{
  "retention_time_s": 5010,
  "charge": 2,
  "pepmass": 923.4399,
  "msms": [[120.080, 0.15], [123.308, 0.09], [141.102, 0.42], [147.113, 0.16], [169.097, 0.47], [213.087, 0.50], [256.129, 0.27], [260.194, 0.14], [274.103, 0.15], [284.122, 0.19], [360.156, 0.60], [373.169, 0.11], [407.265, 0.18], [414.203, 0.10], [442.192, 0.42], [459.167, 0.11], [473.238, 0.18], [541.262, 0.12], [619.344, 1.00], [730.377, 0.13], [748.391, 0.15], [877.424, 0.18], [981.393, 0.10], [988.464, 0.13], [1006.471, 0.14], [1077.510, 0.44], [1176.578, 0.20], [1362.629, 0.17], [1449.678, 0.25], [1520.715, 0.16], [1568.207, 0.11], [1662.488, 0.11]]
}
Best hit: LDPASGEVAEEEPDFIK
Confidence: 99%
Formula: C81H124N18O31 | Monoisotopic mass: 1844.8680 Da | Precursor mass error: -1.5 ppm | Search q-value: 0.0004 | Protein: Elongation factor 1-alpha (tef1a2, D4GWR0)
Interpreted peaks: y1 (147.113), y2 (260.194), y3 (407.265), y5 (619.344), y6 (748.391), y7 (877.424), y8 (1006.471), y9 (1077.510), y10 (1176.578), y12 (1362.629), y13 (1449.678), y14 (1520.715), b6 (541.262), y6-H2O (730.377), y8-H2O (988.464), int PA-CO (141.102), int PA (169.097), int DP (213.087), int PAS (256.129), int SGE (274.103), int DPA (284.122), int PDF (360.156), int SGEV (373.169), int PASGE (442.192), int PDFI (473.238), imm. F (120.080)

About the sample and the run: The biological source of the sample is Haloferax volcanii. Sample details: material: cytoplasmic extract, nickel affinity eluate; extract: His6-tag co-affinity isolation, tryptic digest. Digestion enzyme: trypsin. Setup: LTQ Orbitrap Velos, HCD.